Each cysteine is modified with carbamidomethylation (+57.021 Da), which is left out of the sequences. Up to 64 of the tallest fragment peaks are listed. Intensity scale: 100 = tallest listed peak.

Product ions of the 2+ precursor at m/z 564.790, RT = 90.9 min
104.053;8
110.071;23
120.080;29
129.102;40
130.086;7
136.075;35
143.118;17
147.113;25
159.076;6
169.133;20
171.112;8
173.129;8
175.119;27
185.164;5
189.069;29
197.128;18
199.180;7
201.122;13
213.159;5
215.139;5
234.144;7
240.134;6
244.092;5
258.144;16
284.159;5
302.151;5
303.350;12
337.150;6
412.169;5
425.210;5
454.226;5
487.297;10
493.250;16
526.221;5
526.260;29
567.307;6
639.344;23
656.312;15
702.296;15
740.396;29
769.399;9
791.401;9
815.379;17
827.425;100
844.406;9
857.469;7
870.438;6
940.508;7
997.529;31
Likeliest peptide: MGISTITSYR
Posterior probability: 99%
Modified residues: none | Monoisotopic mass: 1127.5645 Da | Explained intensity: 57% | Cleavages seen: 9 of 9 | Residues whose order the peaks leave open: none
Annotation: y1+ (175.12); y3+ (425.21); y4+ (526.26); y5+ (639.34); y6+ (740.40); y7+ (827.43); y8+ (940.51); y9+ (997.53); b2+ (189.07); b3+ (302.15); b8+ (791.40); internal GI-CO (143.12); internal GI (171.11); internal IS-CO (173.13); internal TI-H2O (197.13); internal IS (201.12); internal TI (215.14); internal GIS-H2O (240.13); internal GIS (258.14); imm. M (104.05); imm. Y (136.08)

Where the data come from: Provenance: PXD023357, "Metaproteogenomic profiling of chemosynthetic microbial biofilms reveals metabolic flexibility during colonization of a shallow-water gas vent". Recorded for this sample: organism: microbial mat metagenome (Epsilon- and Gammaproteobacteria); material: filamentous microbial biofilm; setting: shallow-water marine gas vent, about 3 m depth; extract: total protein, Laemmli buffer and urea, in-gel trypsin digest; method: label-free nanoLC-MS/MS, C18, Q Exactive HF, data-dependent acquisition. Digestion of the proteins employed trypsin.